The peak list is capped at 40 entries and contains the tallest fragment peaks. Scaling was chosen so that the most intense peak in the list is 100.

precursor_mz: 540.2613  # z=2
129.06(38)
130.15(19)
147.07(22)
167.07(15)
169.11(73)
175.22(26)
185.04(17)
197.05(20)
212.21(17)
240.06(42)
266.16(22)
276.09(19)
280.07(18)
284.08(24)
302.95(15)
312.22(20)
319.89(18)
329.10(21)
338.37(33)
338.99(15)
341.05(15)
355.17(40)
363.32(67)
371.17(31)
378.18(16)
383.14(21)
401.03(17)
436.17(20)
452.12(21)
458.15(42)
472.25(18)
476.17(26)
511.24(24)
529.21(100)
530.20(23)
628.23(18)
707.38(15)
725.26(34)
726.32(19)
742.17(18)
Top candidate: (-nh3)-QQDPVASSHK
Estimated confidence: 0.99
Elemental formula: C45H70N14O17
Calculated monoisotopic mass: 1078.5043 Da
Precursor error: +3.4 ppm
Matched intensity: 54%
Precursor neutral mass: 1078.508 Da
Stretches of unproven order: Q1-Q2
Annotation:
- 129.06: y1-H2O
- 147.07: y1
- 240.06: b2
- 266.16: y2-H2O
- 284.08: y2
- 355.17: b3
- 363.32: y7^2
- 371.17: y3
- 452.12: b4
- 458.15: y4
- 511.24: y5-H2O
- 529.21: y5
- 530.20: y5 isotope
- 628.23: y6
- 707.38: y7-H2O
- 725.26: y7
- 726.32: y7 isotope

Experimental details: The sample comes from Mus musculus. What were the spectra measured on? Orbitrap Fusion Lumos. MS2 resolution: low (0.5 m/z tolerance).